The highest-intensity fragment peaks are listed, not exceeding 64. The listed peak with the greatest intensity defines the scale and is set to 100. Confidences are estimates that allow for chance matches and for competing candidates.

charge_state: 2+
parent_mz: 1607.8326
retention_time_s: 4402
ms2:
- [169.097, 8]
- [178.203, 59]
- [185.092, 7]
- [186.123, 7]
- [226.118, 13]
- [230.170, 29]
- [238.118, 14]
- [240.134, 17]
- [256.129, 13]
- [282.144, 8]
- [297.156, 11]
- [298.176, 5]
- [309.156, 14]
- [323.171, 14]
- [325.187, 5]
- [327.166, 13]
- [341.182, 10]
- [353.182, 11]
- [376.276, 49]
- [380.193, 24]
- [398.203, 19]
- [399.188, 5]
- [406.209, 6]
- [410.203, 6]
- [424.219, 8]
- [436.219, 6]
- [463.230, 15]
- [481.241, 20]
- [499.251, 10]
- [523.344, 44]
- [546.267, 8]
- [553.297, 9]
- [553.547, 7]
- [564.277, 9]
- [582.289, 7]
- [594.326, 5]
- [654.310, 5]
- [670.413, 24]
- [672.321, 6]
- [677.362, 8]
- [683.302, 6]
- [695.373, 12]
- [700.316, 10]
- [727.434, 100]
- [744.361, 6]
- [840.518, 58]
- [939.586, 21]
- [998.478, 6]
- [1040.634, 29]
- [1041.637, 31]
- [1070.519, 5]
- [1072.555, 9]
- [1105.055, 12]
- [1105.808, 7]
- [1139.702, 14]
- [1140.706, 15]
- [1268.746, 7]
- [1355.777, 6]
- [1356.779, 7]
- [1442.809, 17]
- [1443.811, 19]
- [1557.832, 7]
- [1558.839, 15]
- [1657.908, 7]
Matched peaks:
y1 +K[+229.1629]: 376.276
y2 +F: 523.344
y3 +F: 670.413
y4 +G: 727.434
y5 +I: 840.518
y6 +V: 939.586
y7 +T: 1040.634
y8 +V: 1139.702
y9 +E: 1268.746
y10 +S: 1355.777
y11 +S: 1442.809
y12 +D: 1557.832
b3 +TGP: 256.129
b4 +A: 327.166
b5 +A: 398.203
b6 +T: 499.251
b3-H2O: 238.118
b4-H2O: 309.156
b5-H2O: 380.193
b6-H2O: 481.241
b7-H2O: 582.289
b8-H2O: 695.373
b11-H2O: 998.478
int(PA): 169.097
int(GPA): 226.118
int(PAA): 240.134
int(GPAA): 297.156
int(PAAT): 341.182
intact tag: 230.170
y7 isotope: 1041.637
y8 isotope: 1140.706
y10 isotope: 1356.779
y11 isotope: 1443.811
First choice: TGPAATTLSDTAAAESLVDSSEVTVIGFFK[+229.1629] 0.99
Mods: a TMT 6/10/11-plex tag on K30; Formula: C139[13C]4H229N32[15N]O50; Precursor mass error: +0.3 ppm; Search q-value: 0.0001; Taxon: Mus musculus; Precursor neutral mass: 3213.651 Da

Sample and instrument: Taxon: Mus musculus. Sample details: run type: fraction series; material: liver; genotype: Hlcs floxed; time: 24 h fasted; tmt mix: eGFP-injected control and iCre-injected Hlcs liver knockout; fraction: 1. Protease used: trypsin. MS/MS on Orbitrap Fusion Lumos, fragmentation by HCD.